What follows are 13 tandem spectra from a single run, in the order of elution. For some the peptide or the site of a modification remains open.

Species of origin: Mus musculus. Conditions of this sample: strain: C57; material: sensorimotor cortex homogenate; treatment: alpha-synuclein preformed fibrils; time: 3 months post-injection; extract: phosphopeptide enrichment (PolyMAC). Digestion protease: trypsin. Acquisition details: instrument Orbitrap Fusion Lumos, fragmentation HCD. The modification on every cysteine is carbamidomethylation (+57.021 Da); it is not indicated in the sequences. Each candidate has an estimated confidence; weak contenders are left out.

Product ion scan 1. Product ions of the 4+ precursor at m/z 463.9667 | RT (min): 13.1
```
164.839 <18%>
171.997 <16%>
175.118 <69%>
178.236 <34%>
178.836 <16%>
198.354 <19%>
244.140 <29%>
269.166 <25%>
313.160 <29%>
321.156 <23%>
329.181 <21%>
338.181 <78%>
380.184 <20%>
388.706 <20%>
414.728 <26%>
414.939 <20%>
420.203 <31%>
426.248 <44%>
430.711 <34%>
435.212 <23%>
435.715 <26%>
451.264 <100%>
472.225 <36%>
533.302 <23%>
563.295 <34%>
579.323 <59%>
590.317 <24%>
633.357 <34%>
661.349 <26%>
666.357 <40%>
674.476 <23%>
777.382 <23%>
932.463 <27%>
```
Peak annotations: [(175.118, "y1"), (338.181, "y2"), (451.264, "y3"), (579.323, "y4"), (666.357, "y5"), (244.140, "b2"), (321.156, "y2-NH3"), (777.382, "y6-NH3"), (388.706, "y6-H2O^2+"), (313.160, "b3-H3PO4"), (426.248, "b4-H3PO4"), (329.181, "internal SQI")]
Peptide call: RSS(+79.97)LSSHSHQSQIYR
Certainty: 60%
Other candidates: RS(+79.97)SLSSHSHQSQIYR, probability 15%; RSSLSSHS(+79.97)HQSQIYR, probability 10%; RSSLSS(+79.97)HSHQSQIYR, probability 10%

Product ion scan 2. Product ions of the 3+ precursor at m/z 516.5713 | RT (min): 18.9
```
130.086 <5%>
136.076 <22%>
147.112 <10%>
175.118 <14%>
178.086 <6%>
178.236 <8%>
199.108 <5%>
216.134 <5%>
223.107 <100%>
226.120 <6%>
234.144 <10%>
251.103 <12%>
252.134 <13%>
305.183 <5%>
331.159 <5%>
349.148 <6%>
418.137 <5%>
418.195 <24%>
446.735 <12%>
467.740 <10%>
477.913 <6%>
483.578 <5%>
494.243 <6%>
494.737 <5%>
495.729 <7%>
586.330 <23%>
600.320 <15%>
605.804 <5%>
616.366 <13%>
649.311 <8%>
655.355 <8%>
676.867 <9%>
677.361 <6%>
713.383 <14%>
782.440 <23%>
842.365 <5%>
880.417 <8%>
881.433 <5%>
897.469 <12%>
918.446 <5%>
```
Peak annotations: [(147.112, "y1"), (234.144, "y2"), (305.183, "y3"), (616.366, "y6"), (880.417, "y8"), (649.311, "y12^2+"), (251.103, "b2"), (130.086, "y1-NH3"), (216.134, "y2-H2O"), (782.440, "y8-H3PO4"), (897.469, "y9-H3PO4"), (600.320, "y12-H3PO4^2+"), (223.107, "a2"), (199.108, "internal PT"), (331.159, "internal SKD"), (418.195, "internal SSKD"), (136.076, "Imm-Y")]
Peptide call: SYSSKDPS(+79.97)PTLASK
Certainty: 98%
Calculated mass: 1546.6916 Da | Share of listed intensity explained: 60% | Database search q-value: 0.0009

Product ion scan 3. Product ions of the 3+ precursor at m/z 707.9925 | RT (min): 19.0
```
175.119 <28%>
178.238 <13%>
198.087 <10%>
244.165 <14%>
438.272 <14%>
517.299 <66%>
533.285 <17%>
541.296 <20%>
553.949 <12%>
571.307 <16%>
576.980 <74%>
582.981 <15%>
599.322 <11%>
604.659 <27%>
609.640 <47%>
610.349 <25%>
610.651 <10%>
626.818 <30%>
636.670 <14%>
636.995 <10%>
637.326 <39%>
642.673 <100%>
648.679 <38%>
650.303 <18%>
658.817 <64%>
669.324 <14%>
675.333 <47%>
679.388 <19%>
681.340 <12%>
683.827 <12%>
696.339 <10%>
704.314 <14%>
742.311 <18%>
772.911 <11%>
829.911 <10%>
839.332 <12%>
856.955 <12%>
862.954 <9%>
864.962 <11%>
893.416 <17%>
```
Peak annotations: [(175.119, "y1"), (679.388, "y6"), (517.299, "y9^2+"), (829.911, "y15^2+"), (609.640, "y17^3+"), (864.962, "y17-H3PO4^2+"), (198.087, "b3-H3PO4"), (675.333, "p-H3PO4^3+")]
Peptide call: GGT(+79.97)PAGSTRGS(+79.97)PTRPNPPVR
Certainty: 75%
Other candidates: GGT(+79.97)PAGS(+79.97)TRGSPTRPNPPVR, probability 5%; GGT(+79.97)PAGST(+79.97)RGSPTRPNPPVR, probability 5%

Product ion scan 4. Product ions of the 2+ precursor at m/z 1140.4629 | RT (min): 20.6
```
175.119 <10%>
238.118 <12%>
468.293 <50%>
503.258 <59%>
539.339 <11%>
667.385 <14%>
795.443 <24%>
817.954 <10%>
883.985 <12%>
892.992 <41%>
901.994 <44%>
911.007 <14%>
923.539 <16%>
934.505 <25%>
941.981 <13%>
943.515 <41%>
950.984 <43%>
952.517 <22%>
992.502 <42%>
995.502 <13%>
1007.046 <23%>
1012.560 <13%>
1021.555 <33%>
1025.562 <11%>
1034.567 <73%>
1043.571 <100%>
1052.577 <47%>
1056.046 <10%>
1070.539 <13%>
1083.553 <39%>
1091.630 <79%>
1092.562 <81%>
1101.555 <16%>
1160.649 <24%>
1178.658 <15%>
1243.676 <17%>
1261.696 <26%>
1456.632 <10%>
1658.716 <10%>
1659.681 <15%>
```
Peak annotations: [(175.119, "y1"), (503.258, "y5"), (1456.632, "y15"), (1658.716, "y17")]
Peptide call: S(+79.97)QSPAASDCSSSSSSASLPSSGR
Certainty: 40%
Other candidates: SQSPAASDCSSSSSSAS(+79.97)LPSSGR, probability 5%

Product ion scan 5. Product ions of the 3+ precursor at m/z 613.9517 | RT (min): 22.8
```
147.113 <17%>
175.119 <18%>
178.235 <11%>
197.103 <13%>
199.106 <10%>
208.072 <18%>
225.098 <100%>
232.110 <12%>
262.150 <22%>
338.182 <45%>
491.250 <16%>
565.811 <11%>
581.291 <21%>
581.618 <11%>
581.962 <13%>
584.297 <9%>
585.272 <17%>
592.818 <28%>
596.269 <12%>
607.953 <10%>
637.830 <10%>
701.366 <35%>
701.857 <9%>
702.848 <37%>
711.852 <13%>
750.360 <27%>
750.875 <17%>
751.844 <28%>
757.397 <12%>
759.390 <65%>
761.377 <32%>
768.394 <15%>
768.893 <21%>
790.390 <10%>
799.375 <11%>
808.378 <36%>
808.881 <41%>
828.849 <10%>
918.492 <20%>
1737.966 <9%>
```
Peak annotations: [(175.119, "y1"), (262.150, "y2"), (761.377, "y7"), (808.378, "y14^2+"), (225.098, "b2"), (338.182, "b3"), (702.848, "y13-H3PO4^2+"), (759.390, "y14-H3PO4^2+"), (799.375, "y14-H2O^2+"), (491.250, "b9-H3PO4^2+"), (197.103, "a2"), (581.291, "p-H3PO4^3+"), (607.953, "p-H2O^3+"), (199.106, "internal PT"), (808.881, "y14^2+ iso1")]
Peptide call: SHLMSTVRS(+79.97)PTATESR
Certainty: 70%
Other candidates: SHLMS(+79.97)TVRSPTATESR, probability 15%

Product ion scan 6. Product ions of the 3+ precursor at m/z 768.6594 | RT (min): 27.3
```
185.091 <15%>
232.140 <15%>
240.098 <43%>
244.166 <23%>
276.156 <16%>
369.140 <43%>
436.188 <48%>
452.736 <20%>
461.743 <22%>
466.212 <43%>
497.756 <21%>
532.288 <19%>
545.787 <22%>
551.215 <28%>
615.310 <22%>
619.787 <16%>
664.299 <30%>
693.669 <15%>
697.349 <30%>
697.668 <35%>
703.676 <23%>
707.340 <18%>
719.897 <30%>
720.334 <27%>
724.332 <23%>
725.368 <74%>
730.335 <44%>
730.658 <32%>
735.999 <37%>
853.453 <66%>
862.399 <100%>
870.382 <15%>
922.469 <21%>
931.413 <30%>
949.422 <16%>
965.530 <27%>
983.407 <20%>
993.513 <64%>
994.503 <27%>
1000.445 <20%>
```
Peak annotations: [(276.156, "y2"), (436.188, "y3"), (551.215, "y4"), (664.299, "y5"), (862.399, "y7"), (240.098, "b2"), (369.140, "b3"), (725.368, "b6"), (853.453, "b7"), (931.413, "y8-H3PO4"), (466.212, "y8-H3PO4^2+"), (707.340, "b6-H2O"), (922.469, "b8-H3PO4"), (461.743, "b8-H3PO4^2+"), (993.513, "b9-H3PO4"), (545.787, "b10-H3PO4^2+"), (735.999, "p-H3PO4^3+"), (185.091, "internal PS")]
Peptide call: (-17.03)-QQEVTRKS(+79.97)APSS(+79.97)PTLDCEK
Certainty: 50%
Other candidates: (-17.03)-QQEVTRKS(+79.97)APS(+79.97)SPTLDCEK, probability 25%; (-17.03)-QQEVT(+79.97)RKSAPSS(+79.97)PTLDCEK, probability 10%; (-17.03)-QQEVT(+79.97)RKSAPS(+79.97)SPTLDCEK, probability 5%

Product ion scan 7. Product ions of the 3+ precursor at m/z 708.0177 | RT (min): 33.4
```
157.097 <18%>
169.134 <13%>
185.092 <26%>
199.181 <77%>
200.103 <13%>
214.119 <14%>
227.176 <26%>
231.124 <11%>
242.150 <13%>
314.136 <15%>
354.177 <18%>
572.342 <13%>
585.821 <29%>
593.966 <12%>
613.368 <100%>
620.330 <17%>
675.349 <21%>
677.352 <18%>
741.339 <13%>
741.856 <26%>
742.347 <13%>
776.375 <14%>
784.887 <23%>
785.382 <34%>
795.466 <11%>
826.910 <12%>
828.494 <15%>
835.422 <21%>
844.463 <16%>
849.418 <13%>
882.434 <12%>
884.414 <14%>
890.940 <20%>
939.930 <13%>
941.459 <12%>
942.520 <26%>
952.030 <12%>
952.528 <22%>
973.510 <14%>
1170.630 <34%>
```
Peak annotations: [(613.368, "y5"), (828.494, "y7"), (1170.630, "y10"), (585.821, "y10^2+"), (884.414, "y15^2+"), (227.176, "b2"), (620.330, "y11-H3PO4^2+"), (677.352, "y12-H3PO4^2+"), (835.422, "y15-H3PO4^2+"), (939.930, "y16-NH3^2+"), (199.181, "a2"), (242.150, "internal LQ"), (354.177, "internal PQQ")]
Peptide call: LLQTTNNS(+79.97)PMNSKPQQIK
Certainty: 98%
Calculated mass: 2121.0290 Da | Share of listed intensity explained: 47%

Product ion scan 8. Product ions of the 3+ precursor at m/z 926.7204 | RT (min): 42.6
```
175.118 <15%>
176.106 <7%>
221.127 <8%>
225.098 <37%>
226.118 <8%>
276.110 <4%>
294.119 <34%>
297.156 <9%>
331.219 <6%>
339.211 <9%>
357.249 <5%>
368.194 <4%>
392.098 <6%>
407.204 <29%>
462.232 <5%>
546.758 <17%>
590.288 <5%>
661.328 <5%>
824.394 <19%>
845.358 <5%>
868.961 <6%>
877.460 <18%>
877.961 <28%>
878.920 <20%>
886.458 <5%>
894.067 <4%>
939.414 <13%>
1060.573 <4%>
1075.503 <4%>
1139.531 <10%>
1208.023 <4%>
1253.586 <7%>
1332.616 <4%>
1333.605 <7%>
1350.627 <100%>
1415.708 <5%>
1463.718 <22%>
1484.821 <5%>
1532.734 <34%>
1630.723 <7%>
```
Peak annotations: [(175.118, "y1"), (331.219, "y2"), (546.758, "y9^2+"), (221.127, "a2"), (894.067, "p-H3PO4^3+")]
Peptide call: FTGS(+79.97)FDDDAEIHRDPYGEEADRR
Certainty: 30%
Other candidates: FT(+79.97)GSFDDDAEIHRDPYGEEADRR, probability 25%

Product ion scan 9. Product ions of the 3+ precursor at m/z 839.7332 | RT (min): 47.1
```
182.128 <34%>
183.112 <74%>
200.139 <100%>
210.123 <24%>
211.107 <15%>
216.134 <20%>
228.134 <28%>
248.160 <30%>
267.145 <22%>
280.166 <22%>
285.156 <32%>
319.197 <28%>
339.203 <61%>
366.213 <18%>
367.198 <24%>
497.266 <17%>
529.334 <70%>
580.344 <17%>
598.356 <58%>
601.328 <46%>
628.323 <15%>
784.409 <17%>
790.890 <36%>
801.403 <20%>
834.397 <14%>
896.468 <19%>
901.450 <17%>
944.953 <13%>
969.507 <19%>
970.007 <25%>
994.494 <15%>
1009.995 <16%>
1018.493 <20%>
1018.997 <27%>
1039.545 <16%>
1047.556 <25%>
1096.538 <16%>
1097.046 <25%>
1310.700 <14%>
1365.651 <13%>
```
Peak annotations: [(248.160, "y2"), (319.197, "y3"), (529.334, "y5"), (228.134, "b2"), (285.156, "b3"), (598.356, "y6-H3PO4"), (1310.700, "y13-H3PO4"), (901.450, "y17-H3PO4^2+"), (944.953, "y18-H3PO4^2+"), (1018.493, "y19-H3PO4^2+"), (1096.538, "y21-H3PO4^2+"), (210.123, "b2-H2O"), (211.107, "b2-NH3"), (267.145, "b3-H2O"), (366.213, "b4-H2O"), (367.198, "b4-NH3"), (200.139, "a2"), (1018.997, "y19-H3PO4^2+ iso1"), (1097.046, "y21-H3PO4^2+ iso1")]
Peptide call: QVGVFSPARS(+79.97)PGTEEAKS(+79.97)PLATK
Certainty: 80%

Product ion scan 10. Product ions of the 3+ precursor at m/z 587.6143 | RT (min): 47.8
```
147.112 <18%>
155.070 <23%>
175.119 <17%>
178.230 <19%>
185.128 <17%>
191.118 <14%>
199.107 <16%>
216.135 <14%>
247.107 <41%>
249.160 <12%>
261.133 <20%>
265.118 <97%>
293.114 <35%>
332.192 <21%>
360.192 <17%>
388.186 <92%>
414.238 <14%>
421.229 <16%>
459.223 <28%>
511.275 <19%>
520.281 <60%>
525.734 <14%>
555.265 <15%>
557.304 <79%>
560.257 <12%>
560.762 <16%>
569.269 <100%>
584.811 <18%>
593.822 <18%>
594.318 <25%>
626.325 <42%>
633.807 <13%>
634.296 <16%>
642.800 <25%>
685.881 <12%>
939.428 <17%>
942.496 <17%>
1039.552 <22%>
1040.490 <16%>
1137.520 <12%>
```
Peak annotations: [(147.112, "y1"), (332.192, "y3"), (557.304, "y6"), (939.428, "y9"), (1040.490, "y10"), (1137.520, "y11"), (569.269, "y11^2+"), (642.800, "y12^2+"), (293.114, "b2"), (626.325, "y7-H3PO4"), (421.229, "y9-H3PO4^2+"), (942.496, "y10-H3PO4"), (1039.552, "y11-H3PO4"), (520.281, "y11-H3PO4^2+"), (560.257, "y11-H2O^2+"), (560.762, "y11-NH3^2+"), (593.822, "y12-H3PO4^2+"), (633.807, "y12-H2O^2+"), (634.296, "y12-NH3^2+"), (685.881, "y14-H3PO4^2+"), (388.186, "b3-H2O"), (459.223, "b4-H2O"), (265.118, "a2"), (185.128, "internal LA"), (199.107, "internal PT"), (216.135, "internal SK")]
Peptide call: EYLAFPTSKS(+79.97)PGAGQK
Certainty: 95%
Calculated mass: 1759.8182 Da | Share of listed intensity explained: 76%

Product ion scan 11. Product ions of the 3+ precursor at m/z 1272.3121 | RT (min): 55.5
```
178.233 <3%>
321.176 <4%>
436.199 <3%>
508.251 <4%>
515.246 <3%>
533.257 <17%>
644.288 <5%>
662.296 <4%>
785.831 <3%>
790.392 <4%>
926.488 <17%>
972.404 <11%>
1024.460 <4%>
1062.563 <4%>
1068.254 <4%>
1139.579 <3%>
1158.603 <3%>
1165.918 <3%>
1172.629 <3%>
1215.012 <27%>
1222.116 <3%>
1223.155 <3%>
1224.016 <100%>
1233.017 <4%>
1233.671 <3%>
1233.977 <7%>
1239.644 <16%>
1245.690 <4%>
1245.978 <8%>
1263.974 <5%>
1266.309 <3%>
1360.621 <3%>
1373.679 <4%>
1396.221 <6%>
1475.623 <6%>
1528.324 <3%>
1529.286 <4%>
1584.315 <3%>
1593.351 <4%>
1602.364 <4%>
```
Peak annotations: [(321.176, "y3"), (436.199, "y4"), (533.257, "y5"), (662.296, "y6"), (790.392, "y7"), (1373.679, "y13"), (1396.221, "y26^2+"), (1024.460, "b8"), (515.246, "y5-H2O"), (644.288, "y6-H2O"), (926.488, "b8-H3PO4"), (1172.629, "b21-H3PO4^2+"), (1528.324, "b28-H3PO4^2+"), (1239.644, "p-H3PO4^3+"), (1266.309, "p-H2O^3+")]
Peptide call: MNQLLSRT(+79.97)PALSPQRPLTTQQPQSGTLKEPDSSK
Certainty: 35%
Other candidates: MNQLLS(+79.97)RTPALSPQRPLTTQQPQSGTLKEPDSSK, probability 20%

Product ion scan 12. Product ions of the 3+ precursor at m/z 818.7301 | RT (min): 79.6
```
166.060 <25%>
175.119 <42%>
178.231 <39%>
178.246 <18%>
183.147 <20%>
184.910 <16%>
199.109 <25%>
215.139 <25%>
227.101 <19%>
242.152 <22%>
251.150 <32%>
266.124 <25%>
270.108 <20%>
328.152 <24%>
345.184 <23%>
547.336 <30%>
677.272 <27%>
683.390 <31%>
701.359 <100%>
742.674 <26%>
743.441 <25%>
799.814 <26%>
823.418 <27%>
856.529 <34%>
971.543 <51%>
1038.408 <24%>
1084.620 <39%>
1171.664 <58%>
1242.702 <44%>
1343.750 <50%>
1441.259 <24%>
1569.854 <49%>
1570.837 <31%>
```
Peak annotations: [(175.119, "y1"), (743.441, "y6"), (856.529, "y7"), (971.543, "y8"), (1084.620, "y9"), (1171.664, "y10"), (1242.702, "y11"), (1343.750, "y12"), (1569.854, "y14"), (266.124, "b2"), (199.109, "internal PE-CO"), (227.101, "internal PE"), (328.152, "internal PET")]
Peptide call: HQS(+79.97)LDSHPETASIDLNLVLER
Certainty: 55%
Other candidates: HQSLDS(+79.97)HPETASIDLNLVLER, probability 45%

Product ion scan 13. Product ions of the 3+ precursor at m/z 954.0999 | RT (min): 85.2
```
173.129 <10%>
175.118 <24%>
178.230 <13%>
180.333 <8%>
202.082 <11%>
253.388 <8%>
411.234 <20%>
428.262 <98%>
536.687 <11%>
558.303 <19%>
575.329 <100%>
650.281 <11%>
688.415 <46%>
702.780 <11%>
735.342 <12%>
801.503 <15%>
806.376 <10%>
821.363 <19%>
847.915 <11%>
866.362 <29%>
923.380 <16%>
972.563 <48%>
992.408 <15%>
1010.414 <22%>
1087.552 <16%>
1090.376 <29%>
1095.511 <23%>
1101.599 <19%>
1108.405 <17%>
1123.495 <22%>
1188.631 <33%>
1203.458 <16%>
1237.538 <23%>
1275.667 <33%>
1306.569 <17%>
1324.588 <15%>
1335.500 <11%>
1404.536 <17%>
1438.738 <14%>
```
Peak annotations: [(175.118, "y1"), (428.262, "y4"), (575.329, "y5"), (688.415, "y6"), (801.503, "y7"), (972.563, "y9"), (1101.599, "y10"), (1188.631, "y11"), (1275.667, "y12"), (1438.738, "y13"), (1108.405, "b10"), (1335.500, "b12"), (411.234, "y4-NH3"), (558.303, "y5-NH3"), (650.281, "b6-H3PO4"), (866.362, "b8-H3PO4"), (923.380, "b9-H3PO4"), (1010.414, "b10-H3PO4"), (1090.376, "b10-H2O"), (1123.495, "b11-H3PO4"), (1203.458, "b11-H2O"), (1237.538, "b12-H3PO4"), (1324.588, "b13-H3PO4"), (1404.536, "b13-H2O"), (702.780, "b13-H2O^2+"), (202.082, "internal NS")]
Peptide call: (-17.03)-QPSRES(+79.97)TDGSINSYSSEGNLIFPGVR
Certainty: 45%
Other candidates: (-17.03)-QPS(+79.97)RESTDGSINSYSSEGNLIFPGVR, probability 45%; (-17.03)-QPSREST(+79.97)DGSINSYSSEGNLIFPGVR, probability 10%